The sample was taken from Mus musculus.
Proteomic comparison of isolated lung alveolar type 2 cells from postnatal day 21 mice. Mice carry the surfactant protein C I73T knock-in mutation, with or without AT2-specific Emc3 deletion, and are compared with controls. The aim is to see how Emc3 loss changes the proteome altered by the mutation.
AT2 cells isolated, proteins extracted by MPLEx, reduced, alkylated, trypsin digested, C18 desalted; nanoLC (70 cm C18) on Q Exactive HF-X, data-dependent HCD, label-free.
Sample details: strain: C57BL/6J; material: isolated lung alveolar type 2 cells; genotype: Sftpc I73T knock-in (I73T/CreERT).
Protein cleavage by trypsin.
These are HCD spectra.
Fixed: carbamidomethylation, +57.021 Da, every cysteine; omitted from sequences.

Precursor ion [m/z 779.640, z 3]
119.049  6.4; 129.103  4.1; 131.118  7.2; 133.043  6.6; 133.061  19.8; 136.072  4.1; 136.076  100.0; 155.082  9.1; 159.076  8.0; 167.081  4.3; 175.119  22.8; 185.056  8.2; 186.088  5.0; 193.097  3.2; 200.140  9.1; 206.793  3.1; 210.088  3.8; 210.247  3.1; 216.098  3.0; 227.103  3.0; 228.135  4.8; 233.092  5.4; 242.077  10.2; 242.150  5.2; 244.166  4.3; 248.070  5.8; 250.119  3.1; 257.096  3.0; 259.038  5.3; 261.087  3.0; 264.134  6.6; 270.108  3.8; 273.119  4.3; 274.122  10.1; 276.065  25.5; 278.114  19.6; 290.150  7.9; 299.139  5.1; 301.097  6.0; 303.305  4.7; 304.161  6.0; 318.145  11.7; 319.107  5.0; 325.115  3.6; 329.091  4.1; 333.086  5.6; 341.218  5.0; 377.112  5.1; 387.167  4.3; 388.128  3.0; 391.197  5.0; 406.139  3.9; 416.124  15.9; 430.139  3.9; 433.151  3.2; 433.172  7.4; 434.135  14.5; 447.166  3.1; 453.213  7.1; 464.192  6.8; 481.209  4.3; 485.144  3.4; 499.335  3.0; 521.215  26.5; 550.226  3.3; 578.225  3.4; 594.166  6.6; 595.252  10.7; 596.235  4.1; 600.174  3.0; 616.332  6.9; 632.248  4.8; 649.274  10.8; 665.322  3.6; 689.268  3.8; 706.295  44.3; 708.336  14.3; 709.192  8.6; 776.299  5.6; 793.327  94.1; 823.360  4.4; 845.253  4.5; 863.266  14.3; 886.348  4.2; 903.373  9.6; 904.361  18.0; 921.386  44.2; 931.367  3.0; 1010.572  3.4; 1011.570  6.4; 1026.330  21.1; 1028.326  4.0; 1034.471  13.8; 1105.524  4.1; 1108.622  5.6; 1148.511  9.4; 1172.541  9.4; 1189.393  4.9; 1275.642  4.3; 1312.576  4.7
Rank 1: DCGTCDPGYYNLQSGQGCER
Assignment confidence: 99%
Calculated mass: 2335.8892 Da | Backbone bonds with an ion: 17 of 19 | Protein: Laminin subunit gamma-1 (Lamc1, P02468) | Residues: 913-932 | Precursor neutral mass: 2335.898 Da
Peak annotations: 175.119 is y(1) | 304.161 is y(2) | 464.192 is y(3) | 521.215 is y(4) | 649.274 is y(5) | 706.295 is y(6) | 793.327 is y(7) | 921.386 is y(8) | 1034.471 is y(9) | 1148.511 is y(10) | 276.065 is b(2) | 333.086 is b(3) | 434.135 is b(4) | 594.166 is b(5) | 709.192 is b(6) | 863.266 is b(8) | 1026.330 is b(9) | 1189.393 is b(10) | 447.166 is y(3)-NH3 | 632.248 is y(5)-NH3 | 689.268 is y(6)-NH3 | 776.299 is y(7)-NH3 | 903.373 is y(8)-H2O | 904.361 is y(8)-NH3 | 416.124 is b(4)-H2O | 845.253 is b(8)-H2O | 248.070 is a(2) | 406.139 is a(4) | 155.082 is int. PG | 159.076 is int. GT | 186.088 is int. GQ | 200.140 is int. NL-CO | 216.098 is int. QS | 228.135 is int. NL | 242.150 is int. LQ | 250.119 is int. YN-CO | 270.108 is int. DPG | 273.119 is int. QSG | 278.114 is int. YN | 301.097 is int. CGT-H2O | 318.145 is int. PGY | 319.107 is int. CGT | 377.112 is int. TCD | 391.197 is int. YNL | 430.139 is int. CDPG | 433.172 is int. DPGY | 481.209 is int. PGYY | 595.252 is int. PGYYN | 708.336 is int. PGYYNL | 133.043 is imm(C(cam)) | 136.076 is imm(Y)